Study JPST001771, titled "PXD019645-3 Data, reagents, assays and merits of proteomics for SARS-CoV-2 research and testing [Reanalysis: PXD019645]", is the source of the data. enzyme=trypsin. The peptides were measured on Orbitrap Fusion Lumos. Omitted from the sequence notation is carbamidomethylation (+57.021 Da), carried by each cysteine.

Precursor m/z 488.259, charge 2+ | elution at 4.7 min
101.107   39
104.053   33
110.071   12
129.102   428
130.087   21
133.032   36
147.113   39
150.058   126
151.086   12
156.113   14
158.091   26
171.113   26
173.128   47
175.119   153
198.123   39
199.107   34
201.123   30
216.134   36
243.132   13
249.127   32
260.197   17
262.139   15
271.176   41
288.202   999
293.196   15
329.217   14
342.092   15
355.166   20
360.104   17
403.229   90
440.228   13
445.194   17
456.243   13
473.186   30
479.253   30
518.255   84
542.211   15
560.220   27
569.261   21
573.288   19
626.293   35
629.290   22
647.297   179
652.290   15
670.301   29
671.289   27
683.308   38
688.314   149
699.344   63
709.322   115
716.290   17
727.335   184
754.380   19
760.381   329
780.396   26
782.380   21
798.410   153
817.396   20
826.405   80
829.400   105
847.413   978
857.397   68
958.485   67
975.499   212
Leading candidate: KSLDEDIR 75%
Fragment assignments: 288.202 is y2; 847.413 is y7; 760.381 is y6; 647.297 is y5; 175.119 is y1; 688.314 is b6; 829.400 is y7-H2O; 403.229 is y3; 173.128 is internal SL-CO; 271.176 is y2-NH3; 101.107 is a1; 198.123 is b2-H2O; 216.134 is b2; 199.107 is b2-NH3; 473.186 is internal LDED; 201.123 is internal SL; 479.253 is p-H2O^2; 670.301 is b6-H2O; 671.289 is b6-NH3; 158.091 is y1-NH3; 629.290 is y5-H2O; 573.288 is b5; 360.104 is internal DED; 445.194 is internal SLDE; 342.092 is internal DED-H2O; 329.217 is b3